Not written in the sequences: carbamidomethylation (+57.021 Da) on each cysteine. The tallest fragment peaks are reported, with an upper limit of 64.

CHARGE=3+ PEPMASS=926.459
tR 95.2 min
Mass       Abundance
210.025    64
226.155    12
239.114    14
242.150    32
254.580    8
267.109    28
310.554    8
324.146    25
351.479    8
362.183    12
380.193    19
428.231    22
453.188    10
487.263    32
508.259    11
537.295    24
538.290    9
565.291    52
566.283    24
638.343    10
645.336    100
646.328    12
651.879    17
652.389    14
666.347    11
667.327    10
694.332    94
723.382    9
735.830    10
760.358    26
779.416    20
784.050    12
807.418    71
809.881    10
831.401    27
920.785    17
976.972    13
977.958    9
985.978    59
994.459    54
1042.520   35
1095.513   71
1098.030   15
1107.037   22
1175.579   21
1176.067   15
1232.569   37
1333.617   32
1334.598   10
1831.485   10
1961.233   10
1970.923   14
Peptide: GALWHEIPKQFHTHTYADGTPQSR (99%)
Monoisotopic mass: 2776.3470 Da
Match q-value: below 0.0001
Protein match: Dnaj-like protein (LtaPh_3011400, A0A640KMY6)
Position in protein: 380-403
Precursor neutral mass: 2776.355 Da
Fragment assignments:
- y4, 487.26
- y6, 645.34
- y7, 760.36
- y8, 831.40
- y9, 994.46
- y10, 1095.51
- y11, 1232.57
- y12, 1333.62
- y17(2+), 985.98
- y18(2+), 1042.52
- y19(2+), 1107.04
- y20(2+), 1175.58
- b3, 242.15
- b4, 428.23
- b5, 565.29
- b6, 694.33
- b7, 807.42
- y17-H2O(2+), 976.97
- y19-H2O(2+), 1098.03
- a5, 537.30
- a7, 779.42
- parent-NH3(3+), 920.79
- int(PK), 226.16
- int(HT), 239.11
- int(HE), 267.11
- int(WH), 324.15
- int(HEI-H2O), 362.18
- int(HEI), 380.19
- int(WHE), 453.19
- int(PKQFH), 638.34

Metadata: Species in the dataset: Leishmania tarentolae and Trypanosoma cruzi cruzi. The peptides come from proteins digested with trypsin. MS instrument: Q Exactive | fragmentation: HCD.